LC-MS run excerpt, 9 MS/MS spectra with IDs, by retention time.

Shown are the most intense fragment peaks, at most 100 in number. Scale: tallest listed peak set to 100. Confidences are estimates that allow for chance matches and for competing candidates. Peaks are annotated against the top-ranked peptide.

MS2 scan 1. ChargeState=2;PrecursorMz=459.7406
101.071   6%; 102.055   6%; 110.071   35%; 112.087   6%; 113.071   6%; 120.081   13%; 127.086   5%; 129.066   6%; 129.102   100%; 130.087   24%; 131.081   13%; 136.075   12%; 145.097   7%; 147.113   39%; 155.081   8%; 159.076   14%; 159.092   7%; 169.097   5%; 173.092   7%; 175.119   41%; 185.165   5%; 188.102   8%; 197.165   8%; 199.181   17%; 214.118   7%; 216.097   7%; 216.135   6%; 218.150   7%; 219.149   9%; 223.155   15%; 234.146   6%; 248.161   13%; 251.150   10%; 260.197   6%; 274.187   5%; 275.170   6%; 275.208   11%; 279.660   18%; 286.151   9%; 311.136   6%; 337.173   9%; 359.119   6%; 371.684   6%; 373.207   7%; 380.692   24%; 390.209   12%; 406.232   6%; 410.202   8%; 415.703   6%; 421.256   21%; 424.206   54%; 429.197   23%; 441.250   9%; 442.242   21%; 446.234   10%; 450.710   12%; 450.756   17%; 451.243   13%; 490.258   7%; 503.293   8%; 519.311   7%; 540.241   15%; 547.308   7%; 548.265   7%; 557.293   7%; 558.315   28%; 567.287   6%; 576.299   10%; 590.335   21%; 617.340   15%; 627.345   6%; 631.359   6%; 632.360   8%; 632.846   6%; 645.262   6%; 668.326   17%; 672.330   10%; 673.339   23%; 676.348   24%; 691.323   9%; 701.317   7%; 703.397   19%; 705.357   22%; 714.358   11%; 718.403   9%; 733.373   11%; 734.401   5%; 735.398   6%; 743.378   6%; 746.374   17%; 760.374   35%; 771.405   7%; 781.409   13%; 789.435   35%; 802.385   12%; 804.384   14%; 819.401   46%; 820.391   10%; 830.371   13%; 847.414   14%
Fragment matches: 102.055 imm(E); 110.071 imm(H); 129.102 y1-H2O; 130.087 y1-NH3; 136.075 imm(Y); 147.113 y1; 218.150 y2; 223.155 a2; 251.150 b2; 275.170 y3; 668.326 y6; 781.409 y7
ID: HLTYEGAK (90%) / VNDEWKK (5%)
Another sequence also explains some of the peaks.
Formula: C41H63N11O13
Another precursor seems to contribute: ASSDHFVR/2 at m/z 459.73, with 159.076 b2; 175.119 y1; 274.187 y2; 421.256 y3; 558.315 y4; 645.262 b6; 673.339 y5; 760.374 y6

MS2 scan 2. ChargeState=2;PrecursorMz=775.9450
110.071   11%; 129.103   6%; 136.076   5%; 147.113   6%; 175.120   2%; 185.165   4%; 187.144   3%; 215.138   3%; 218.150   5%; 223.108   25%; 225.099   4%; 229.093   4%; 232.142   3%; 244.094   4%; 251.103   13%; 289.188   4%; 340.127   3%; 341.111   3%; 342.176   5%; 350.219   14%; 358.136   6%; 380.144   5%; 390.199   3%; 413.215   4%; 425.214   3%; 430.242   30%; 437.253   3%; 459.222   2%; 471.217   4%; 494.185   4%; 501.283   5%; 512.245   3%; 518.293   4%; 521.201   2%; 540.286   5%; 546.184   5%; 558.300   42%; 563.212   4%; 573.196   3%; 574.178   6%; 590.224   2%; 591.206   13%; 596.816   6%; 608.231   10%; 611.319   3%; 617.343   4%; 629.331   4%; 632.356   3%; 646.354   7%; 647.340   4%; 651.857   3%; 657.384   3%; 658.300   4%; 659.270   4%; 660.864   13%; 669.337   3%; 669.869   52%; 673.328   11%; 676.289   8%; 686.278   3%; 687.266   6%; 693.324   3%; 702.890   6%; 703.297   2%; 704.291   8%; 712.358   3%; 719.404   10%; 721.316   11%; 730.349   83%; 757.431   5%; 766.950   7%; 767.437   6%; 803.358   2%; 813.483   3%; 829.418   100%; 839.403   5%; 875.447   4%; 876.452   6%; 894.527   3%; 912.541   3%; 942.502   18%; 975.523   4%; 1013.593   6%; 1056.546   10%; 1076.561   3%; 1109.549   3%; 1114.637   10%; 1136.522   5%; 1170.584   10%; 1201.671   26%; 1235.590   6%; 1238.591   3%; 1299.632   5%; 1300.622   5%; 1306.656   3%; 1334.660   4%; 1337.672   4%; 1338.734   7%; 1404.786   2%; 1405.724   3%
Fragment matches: 110.071 imm(H); 129.103 y1-H2O; 147.113 y1; 185.165 a2; 350.219 b3; 425.214 int. VHST; 437.253 b4; 646.354 b11++; 657.384 y5; 660.864 y11-H2O++; 669.869 y11++; 702.890 b12++; 719.404 y12++; 766.950 precursor-H2O++; 767.437 precursor-NH3++; 813.483 y6; 894.527 b8; 912.541 y7; 1013.593 y8; 1114.637 y9; 1201.671 y10; 1338.734 y11; 1404.786 b12
ID: IVHSTTVRPNWLK (99%)
Formula: C71H115N21O18
Another precursor seems to contribute: SYENNIVGDGAPTGR/2 at m/z 775.37, with 175.120 y1; 232.142 y2; 251.103 b2; 380.144 b3; 430.242 y4; 501.283 y5; 558.300 y6; 608.231 b5; 673.328 y7; 721.316 b6; 730.349 y8; 829.418 y9; 942.502 y10; 1056.546 y11; 1170.584 y12; 1299.632 y13

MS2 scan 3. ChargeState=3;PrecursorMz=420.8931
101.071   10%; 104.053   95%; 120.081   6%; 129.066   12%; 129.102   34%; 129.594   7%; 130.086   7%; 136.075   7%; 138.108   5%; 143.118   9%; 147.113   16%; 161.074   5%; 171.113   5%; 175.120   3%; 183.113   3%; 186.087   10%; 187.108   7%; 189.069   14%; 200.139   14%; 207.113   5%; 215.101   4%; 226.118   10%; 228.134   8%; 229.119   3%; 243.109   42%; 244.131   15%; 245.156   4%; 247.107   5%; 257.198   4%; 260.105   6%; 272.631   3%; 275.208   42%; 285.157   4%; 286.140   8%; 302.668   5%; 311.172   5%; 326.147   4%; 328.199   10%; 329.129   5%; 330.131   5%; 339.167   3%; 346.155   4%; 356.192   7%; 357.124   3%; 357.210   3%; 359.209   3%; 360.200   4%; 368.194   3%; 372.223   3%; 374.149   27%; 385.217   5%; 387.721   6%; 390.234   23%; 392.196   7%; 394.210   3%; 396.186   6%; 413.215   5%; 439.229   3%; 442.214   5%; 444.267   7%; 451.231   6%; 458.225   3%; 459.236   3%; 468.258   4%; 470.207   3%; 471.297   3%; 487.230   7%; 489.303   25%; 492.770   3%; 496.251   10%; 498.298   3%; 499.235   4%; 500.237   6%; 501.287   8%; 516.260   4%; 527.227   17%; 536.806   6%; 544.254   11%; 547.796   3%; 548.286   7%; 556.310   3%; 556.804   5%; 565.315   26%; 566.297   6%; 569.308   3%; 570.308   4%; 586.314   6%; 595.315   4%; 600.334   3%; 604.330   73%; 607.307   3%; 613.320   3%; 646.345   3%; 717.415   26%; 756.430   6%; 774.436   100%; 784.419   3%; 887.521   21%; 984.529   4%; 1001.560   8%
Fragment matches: 101.071 int. GA-CO; 104.053 imm(M); 129.066 int. GA; 129.102 y1-H2O; 129.594 y2-NH3++; 130.086 y1-NH3; 138.108 y2++; 143.118 int. LG-CO; 147.113 y1; 161.074 a2; 171.113 int. LG; 186.087 int. AN; 187.108 y3-NH3++; 189.069 b2; 200.139 int. NL-CO; 215.101 int. DV; 228.134 int. NL; 229.119 int. LD; 243.109 int. GAN; 244.131 int. DK; 245.156 y4++; 257.198 y2-H2O; 260.105 b3; 275.208 y2; 285.157 int. NLG; 286.140 int. GLD; 302.668 y5++; 330.131 int. DVD; 346.155 a4; 356.192 int. GANL; 357.124 b4-NH3; 359.209 y6++; 372.223 y3-H2O; 374.149 b4; 387.721 y7++; 390.234 y3; 444.267 y8++; 458.225 int. DVDK; 459.236 a5; 470.207 b5-NH3; 471.297 y4-H2O; 487.230 b5; 489.303 y4; 492.770 y9-NH3++; 501.287 y9++; 516.260 a6; 527.227 b6-NH3; 536.806 y10++; 544.254 b6; 556.310 y11-H2O++; 556.804 y11-NH3++; 565.315 y11++; 586.314 y5-H2O; 604.330 y5; 717.415 y6; 756.430 y7-H2O; 774.436 y7; 887.521 y8; 984.529 y9-NH3; 1001.560 y9
ID: MGANLGLDVDKK (99%)
Formula: C53H93N15O18S

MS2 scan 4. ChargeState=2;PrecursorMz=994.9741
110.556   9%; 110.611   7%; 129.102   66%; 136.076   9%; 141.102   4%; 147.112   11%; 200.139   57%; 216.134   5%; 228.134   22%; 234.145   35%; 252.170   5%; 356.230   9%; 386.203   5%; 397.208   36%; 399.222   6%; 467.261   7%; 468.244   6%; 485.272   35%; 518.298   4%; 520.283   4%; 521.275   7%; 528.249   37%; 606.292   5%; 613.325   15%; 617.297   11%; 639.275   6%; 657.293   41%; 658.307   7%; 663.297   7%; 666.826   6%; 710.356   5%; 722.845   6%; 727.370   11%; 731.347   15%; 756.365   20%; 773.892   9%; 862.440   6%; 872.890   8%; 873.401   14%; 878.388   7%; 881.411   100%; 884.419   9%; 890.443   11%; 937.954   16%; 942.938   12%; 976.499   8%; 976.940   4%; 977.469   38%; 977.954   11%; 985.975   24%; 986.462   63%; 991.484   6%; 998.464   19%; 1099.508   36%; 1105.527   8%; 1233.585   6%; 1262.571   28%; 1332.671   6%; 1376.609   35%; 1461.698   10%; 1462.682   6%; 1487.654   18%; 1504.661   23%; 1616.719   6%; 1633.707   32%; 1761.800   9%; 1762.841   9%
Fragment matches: 129.102 y1-H2O; 136.076 imm(Y); 147.112 y1; 200.139 a2; 216.134 y2-H2O; 228.134 b2; 234.145 y2; 356.230 b3; 386.203 int. KEQ; 397.208 y3; 467.261 b4-H2O; 468.244 b4-NH3; 485.272 b4; 528.249 y4; 613.325 b5; 617.297 b10++; 639.275 y5-H2O; 657.293 y5; 658.307 b11-NH3++; 666.826 b11++; 710.356 b6-NH3; 722.845 b12-NH3++; 727.370 b6; 731.347 b12++; 756.365 y6; 862.440 a7; 872.890 y14-NH3++; 873.401 b7-NH3; 878.388 b14++; 881.411 y14++; 884.419 y7; 890.443 b7; 937.954 y15++; 985.975 precursor-H2O++; 986.462 precursor-NH3++; 991.484 b8; 998.464 y8; 1099.508 y9; 1105.527 b9; 1233.585 b10; 1262.571 y10; 1332.671 b11; 1376.609 y11; 1461.698 b12; 1487.654 y12-NH3; 1504.661 y12; 1616.719 y13-NH3; 1633.707 y13; 1761.800 y14
ID: NIKEQNYTNQVEMYSK (99%)
Formula: C85H133N23O30S

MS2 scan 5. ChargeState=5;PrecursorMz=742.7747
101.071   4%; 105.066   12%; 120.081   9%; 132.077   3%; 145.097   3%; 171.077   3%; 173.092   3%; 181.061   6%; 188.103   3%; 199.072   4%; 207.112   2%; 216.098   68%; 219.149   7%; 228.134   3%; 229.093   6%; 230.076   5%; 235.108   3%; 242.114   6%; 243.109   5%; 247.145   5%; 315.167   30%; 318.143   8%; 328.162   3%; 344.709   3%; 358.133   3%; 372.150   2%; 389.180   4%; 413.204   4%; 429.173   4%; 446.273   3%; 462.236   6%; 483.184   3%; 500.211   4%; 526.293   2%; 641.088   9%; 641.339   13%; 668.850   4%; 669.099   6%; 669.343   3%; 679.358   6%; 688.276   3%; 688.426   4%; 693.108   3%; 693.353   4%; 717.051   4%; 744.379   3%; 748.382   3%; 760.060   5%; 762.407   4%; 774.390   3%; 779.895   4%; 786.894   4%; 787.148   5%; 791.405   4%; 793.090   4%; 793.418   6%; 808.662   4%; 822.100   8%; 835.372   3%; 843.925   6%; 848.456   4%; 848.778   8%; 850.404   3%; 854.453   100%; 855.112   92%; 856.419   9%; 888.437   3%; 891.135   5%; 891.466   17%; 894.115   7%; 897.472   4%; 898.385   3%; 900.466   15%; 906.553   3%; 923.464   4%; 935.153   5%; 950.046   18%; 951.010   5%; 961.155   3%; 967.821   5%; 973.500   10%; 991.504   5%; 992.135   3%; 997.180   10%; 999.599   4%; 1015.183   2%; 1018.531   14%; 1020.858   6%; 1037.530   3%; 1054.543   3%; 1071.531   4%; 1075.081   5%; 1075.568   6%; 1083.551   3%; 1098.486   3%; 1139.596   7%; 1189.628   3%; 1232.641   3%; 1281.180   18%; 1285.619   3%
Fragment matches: 101.071 imm(Q); 120.081 imm(F); 145.097 int. TA-CO; 173.092 int. TA; 188.103 a2; 199.072 b2-NH3; 207.112 int. FS-CO; 216.098 b2; 219.149 int. VF-CO; 228.134 int. QV; 235.108 int. FS; 243.109 int. NQ; 247.145 int. VF; 315.167 b3; 344.709 y6++; 413.204 int. PSVE; 429.173 int. ADNQ; 446.273 y4; 462.236 b4; 526.293 int. PSVEI; 679.358 y18+++; 688.426 y6; 717.051 y19+++; 760.060 y20+++; 774.390 b8-H2O; 779.895 y14++; 793.090 y21+++; 793.418 y21+++ isotope; 822.100 y22+++; 843.925 y15++; 854.453 y23+++; 891.466 y16-H2O++; 900.466 y16++; 935.153 y25+++; 973.500 y26+++; 997.180 y27+++; 1018.531 y18++; 1020.858 y28+++; 1054.543 y29+++; 1075.081 y19++; 1083.551 y30+++; 1139.596 y20++; 1232.641 y22++; 1281.180 y23++
ID: SQVFSTAADNQPSVEIHVLQGERPMANDNKTIGR (99%)
Formula: C156H253N49O54S

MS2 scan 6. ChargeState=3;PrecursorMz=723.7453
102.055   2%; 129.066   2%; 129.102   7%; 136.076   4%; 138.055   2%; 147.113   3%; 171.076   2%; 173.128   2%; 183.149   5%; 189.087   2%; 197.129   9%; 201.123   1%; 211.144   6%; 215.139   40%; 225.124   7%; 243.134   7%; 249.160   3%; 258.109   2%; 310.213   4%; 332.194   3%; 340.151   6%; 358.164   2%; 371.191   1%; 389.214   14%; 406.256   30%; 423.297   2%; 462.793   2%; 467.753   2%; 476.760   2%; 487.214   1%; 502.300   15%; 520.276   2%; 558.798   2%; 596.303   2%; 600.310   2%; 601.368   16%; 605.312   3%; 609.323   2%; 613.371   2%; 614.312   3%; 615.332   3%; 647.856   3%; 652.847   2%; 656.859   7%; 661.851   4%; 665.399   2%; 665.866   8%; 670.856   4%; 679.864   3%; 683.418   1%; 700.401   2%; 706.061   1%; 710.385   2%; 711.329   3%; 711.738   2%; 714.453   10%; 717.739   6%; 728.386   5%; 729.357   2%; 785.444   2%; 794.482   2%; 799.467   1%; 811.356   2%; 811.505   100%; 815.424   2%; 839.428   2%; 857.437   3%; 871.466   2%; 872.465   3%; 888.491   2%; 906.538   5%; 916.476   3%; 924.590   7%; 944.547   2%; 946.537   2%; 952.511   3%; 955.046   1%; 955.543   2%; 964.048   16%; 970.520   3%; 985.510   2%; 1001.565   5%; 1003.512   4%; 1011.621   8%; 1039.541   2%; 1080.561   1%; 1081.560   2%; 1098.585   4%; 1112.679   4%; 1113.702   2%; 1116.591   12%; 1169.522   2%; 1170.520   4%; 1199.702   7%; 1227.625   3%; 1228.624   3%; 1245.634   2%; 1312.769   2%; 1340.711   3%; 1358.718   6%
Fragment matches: 102.055 a1; 129.102 y1-H2O; 147.113 y1; 171.076 int. ST-H2O; 173.128 int. IS-CO; 183.149 int. LP-CO; 189.087 int. ST; 201.123 int. IS; 211.144 int. LP; 215.139 a2; 225.124 b2-H2O; 243.134 b2; 310.213 int. PLV; 332.194 y3; 340.151 b3-H2O; 358.164 b3; 389.214 y4; 406.256 y8++; 423.297 int. LPLV; 462.793 y9++; 476.760 b9-H2O++; 502.300 y5; 520.276 b10-H2O++; 601.368 y6; 614.312 b12-H2O++; 670.856 b13-H2O++; 679.864 b13++; 711.329 b7-H2O; 714.453 y7; 717.739 precursor-H2O+++; 728.386 b14++; 794.482 y8-NH3; 811.505 y8; 839.428 b8-H2O; 857.437 b8; 906.538 y18++; 924.590 y9; 952.511 b9-H2O; 955.046 y19-H2O++; 955.543 y19-NH3++; 964.048 y19++; 970.520 b9; 1011.621 y10; 1039.541 b10-H2O; 1112.679 y11; 1199.702 y12; 1227.625 b12-H2O; 1228.624 b12-H2O isotope; 1245.634 b12; 1340.711 b13-H2O; 1358.718 b13
ID: EIDGGKEKISTSLPLVIGGQK (99%)
Formula: C95H165N25O32

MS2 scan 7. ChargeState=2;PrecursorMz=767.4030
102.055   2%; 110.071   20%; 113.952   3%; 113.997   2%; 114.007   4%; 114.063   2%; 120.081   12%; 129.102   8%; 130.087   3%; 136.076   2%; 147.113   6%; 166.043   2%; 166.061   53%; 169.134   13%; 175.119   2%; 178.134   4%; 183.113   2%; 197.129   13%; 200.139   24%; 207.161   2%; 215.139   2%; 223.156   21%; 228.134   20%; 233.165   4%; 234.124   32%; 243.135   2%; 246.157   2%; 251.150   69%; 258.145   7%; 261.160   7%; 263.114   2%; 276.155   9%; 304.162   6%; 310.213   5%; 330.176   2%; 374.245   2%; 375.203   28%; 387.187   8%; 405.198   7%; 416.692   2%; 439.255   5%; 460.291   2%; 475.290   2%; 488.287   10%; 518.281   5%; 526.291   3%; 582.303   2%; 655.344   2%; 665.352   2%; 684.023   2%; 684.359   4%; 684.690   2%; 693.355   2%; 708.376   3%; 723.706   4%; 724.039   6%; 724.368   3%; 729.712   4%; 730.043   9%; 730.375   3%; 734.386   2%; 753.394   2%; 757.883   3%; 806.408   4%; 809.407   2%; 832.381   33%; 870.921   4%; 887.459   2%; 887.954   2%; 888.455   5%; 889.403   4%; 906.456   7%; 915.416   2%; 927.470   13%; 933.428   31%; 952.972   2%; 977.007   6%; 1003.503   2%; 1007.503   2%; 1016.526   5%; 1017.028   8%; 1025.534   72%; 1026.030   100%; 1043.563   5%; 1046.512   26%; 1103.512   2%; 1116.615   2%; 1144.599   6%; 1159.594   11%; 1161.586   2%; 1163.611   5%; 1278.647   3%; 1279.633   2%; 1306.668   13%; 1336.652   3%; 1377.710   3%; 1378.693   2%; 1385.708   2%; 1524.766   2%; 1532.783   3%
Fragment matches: 102.055 imm(E); 120.081 imm(F); 175.119 y1; 200.139 a2; 228.134 b2; 304.162 y2; 374.245 int. IFL; 375.203 b3; 416.692 y7++; 460.291 a4; 475.290 int. FLIT; 488.287 b4; 832.381 y7; 915.416 y8-H2O; 933.428 y8; 1046.512 y9; 1159.594 y10; 1306.668 y11
ID: NIFLITPQTSDER (99%)
Formula: C67H108N18O23
Another precursor seems to contribute: IHPVLESFVDRTPGSFIEEK/3 at m/z 767.41, with 147.113 y1; 251.150 b2; 276.155 y2; 405.198 y3; 518.281 y4; 665.352 y5; 809.407 y7; 906.456 y8; 1007.503 y9; 1163.611 y10; 1377.710 y12; 1524.766 y13

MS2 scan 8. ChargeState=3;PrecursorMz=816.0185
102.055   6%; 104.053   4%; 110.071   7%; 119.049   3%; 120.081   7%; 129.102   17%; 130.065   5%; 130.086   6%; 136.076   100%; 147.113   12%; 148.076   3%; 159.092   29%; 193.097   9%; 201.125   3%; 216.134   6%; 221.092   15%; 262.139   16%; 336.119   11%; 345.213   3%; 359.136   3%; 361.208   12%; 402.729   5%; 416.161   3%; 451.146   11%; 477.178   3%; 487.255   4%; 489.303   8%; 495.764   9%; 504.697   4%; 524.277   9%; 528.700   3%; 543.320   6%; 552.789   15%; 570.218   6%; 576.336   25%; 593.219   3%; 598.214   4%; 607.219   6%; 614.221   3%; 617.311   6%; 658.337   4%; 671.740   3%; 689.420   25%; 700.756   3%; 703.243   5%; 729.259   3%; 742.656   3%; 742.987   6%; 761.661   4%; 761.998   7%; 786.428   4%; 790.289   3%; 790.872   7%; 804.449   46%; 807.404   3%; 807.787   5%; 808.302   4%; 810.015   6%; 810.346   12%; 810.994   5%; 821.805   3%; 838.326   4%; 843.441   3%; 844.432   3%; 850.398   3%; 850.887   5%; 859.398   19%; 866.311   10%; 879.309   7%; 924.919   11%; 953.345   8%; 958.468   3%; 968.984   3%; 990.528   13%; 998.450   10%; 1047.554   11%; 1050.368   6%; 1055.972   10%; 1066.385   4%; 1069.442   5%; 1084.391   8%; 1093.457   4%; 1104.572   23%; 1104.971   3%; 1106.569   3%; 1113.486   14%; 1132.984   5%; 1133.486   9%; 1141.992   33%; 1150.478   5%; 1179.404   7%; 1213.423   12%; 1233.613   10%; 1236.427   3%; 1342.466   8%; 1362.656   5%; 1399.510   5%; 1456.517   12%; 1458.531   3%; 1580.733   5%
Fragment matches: 102.055 imm(E); 104.053 imm(M); 110.071 imm(H); 120.081 imm(F); 129.102 y1-H2O; 130.086 y1-NH3; 136.076 imm(Y); 147.113 y1; 159.092 imm(W); 193.097 a2; 201.125 int. LS; 216.134 int. SK; 221.092 b2; 262.139 y2; 336.119 b3; 345.213 y6++; 359.136 int. GWD; 361.208 y3; 402.729 y7++; 451.146 b4; 477.178 b8++; 487.255 y8-NH3++; 489.303 y4; 495.764 y8++; 524.277 y9++; 552.789 y10++; 570.218 a5; 576.336 y5; 598.214 b5; 607.219 b10++; 617.311 y11++; 671.740 b11++; 689.420 y6; 729.259 b6; 742.656 y19+++; 742.987 y19+++ isotope; 761.661 y20+++; 761.998 y20+++ isotope; 786.428 y7-H2O; 790.872 y14++; 804.449 y7; 810.015 precursor-H2O+++; 810.346 precursor-NH3+++; 821.805 b14++; 838.326 a7; 850.398 y15-H2O++; 850.887 y15-NH3++; 859.398 y15++; 866.311 b7; 879.309 b15++; 924.919 y16++; 953.345 b8; 990.528 y8; 998.450 y17++; 1047.554 y9; 1055.972 y18++; 1066.385 b9-H2O; 1084.391 b9; 1104.572 y10; 1104.971 y19-NH3++; 1113.486 y19++; 1132.984 y20-H2O++; 1133.486 y20-NH3++; 1141.992 y20++; 1150.478 b20++; 1213.423 b10; 1233.613 y11; 1342.466 b11; 1362.656 y12; 1399.510 b12; 1456.517 b13; 1580.733 y14
ID: YGDDFMHSMEEGGWDLSKVDK (99%)
Formula: C106H152N26O37S2

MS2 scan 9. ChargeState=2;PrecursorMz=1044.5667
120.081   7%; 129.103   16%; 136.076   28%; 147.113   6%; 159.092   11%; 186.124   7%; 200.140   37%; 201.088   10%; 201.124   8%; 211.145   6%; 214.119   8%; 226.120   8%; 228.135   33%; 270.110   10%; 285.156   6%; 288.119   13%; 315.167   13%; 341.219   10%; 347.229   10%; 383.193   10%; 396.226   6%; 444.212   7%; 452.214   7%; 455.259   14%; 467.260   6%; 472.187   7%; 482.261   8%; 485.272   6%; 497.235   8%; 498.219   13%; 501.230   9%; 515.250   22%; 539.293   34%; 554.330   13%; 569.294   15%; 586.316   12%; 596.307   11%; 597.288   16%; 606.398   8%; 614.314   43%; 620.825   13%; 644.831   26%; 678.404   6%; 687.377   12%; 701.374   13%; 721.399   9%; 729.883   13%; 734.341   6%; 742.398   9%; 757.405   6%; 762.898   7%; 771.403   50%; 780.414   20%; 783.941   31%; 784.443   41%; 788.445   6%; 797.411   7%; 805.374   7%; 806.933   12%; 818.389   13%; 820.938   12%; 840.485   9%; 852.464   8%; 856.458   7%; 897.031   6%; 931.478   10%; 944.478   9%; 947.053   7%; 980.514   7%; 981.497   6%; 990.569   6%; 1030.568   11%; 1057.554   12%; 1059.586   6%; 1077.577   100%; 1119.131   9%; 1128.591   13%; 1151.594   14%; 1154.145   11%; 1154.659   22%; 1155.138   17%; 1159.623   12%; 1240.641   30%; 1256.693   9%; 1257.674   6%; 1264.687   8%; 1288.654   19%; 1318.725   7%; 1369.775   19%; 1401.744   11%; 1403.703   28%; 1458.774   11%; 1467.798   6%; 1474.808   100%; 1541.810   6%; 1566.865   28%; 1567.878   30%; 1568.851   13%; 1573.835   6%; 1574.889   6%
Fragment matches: 120.081 imm(F); 201.088 b2; 201.124 y2-H2O; 270.110 b3-H2O; 288.119 b3; 315.167 int. SLN; 347.229 y3; 383.193 b4-H2O; 444.212 int. ESLN; 497.235 b5-H2O; 498.219 b5-NH3; 515.250 b5; 586.316 a6; 596.307 b6-H2O; 597.288 b6-NH3; 614.314 b6; 1151.594 y10; 1264.687 y11; 1474.808 y13
ID: AESLNVPIISEQEFLAKLS (90%)
Formula: C94H154N22O31
Another precursor seems to contribute: YNQLLRIEEELGTVAYYPQMDAFKIK/3 at m/z 1044.88, with 147.113 y1; 606.398 y5; 788.445 b6; 852.464 y7; 1030.568 b8; 1077.577 y9; 1240.641 y10; 1288.654 b10; 1401.744 b11; 1403.703 y11

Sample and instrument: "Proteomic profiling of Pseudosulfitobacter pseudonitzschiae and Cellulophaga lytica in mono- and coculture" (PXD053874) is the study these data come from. Species listed for the study: Cellulophaga lytica and Pseudosulfitobacter pseudonitzschiae. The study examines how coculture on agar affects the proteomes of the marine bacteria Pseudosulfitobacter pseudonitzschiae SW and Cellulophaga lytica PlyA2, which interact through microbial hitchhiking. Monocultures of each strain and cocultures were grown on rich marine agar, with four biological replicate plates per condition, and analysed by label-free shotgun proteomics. Sample details: material: cells from agar colonies; medium: RMAR agar (1.2% agar). enzyme=trypsin. Acquisition details: instrument Orbitrap Exploris 480, fragmentation HCD.